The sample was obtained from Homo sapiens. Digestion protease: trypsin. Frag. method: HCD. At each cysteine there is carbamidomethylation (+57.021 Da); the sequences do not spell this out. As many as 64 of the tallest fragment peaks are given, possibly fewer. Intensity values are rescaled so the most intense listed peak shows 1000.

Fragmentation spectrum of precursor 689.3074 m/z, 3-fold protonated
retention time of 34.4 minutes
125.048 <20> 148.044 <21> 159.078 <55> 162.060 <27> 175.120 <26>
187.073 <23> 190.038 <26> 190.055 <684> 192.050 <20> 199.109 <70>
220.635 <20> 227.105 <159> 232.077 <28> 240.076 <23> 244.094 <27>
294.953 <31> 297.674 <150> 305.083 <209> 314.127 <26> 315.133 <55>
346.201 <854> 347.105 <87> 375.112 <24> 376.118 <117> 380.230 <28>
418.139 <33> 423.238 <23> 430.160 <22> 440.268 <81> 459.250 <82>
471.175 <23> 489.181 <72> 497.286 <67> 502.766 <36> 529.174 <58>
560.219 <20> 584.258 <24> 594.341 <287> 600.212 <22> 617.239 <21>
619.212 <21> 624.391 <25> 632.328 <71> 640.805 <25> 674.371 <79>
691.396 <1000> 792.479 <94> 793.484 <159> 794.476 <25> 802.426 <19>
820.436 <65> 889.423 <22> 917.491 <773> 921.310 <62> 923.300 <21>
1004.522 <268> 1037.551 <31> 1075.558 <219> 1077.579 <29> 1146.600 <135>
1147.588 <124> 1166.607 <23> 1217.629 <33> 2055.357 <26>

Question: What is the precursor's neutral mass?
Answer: From (m/z − 1.00728) × 3 we get 2064.900 Da.

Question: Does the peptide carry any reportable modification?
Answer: Modifications to report: none.

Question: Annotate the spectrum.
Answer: 175.120 y1 +R, 440.268 y4 +PPA, 220.635 y4(2+), 497.286 y5 +G, 594.341 y6 +P, 297.674 y6(2+), 691.396 y7 +P, 346.201 y7(2+), 820.436 y8 +E, 917.491 y9 +P, 459.250 y9(2+), 1004.522 y10 +S, 502.766 y10(2+), 1075.558 y11 +A, 1146.600 y12 +A, 1217.629 y13 +A, 423.238 y4-NH3, 674.371 y7-NH3, 802.426 y8-H2O, 159.078 int(AS), 187.073 int(DA), 199.109 int(PE-CO), 227.105 int(PE), 244.094 int(QD), 315.133 int(DAQ), 430.160 int(DAQD)

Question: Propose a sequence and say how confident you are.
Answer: MDAQDCQAAASPEPPGPPAR (0.90)

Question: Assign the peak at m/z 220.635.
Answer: It is y4(2+) at m/z 220.635: the last 4 residues (PPAR), charge 2+.

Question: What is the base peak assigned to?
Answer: m/z 691.396: y7, the last 7 residues (PPGPPAR), charge 1+.

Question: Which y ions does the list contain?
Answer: y1, y4, y5, y6, y7, y8, y9, y10, y11, y12 and y13.

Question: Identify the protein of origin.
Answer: Protein ABHD12B (ABHD12B, Q7Z5M8), residues 1 to 20.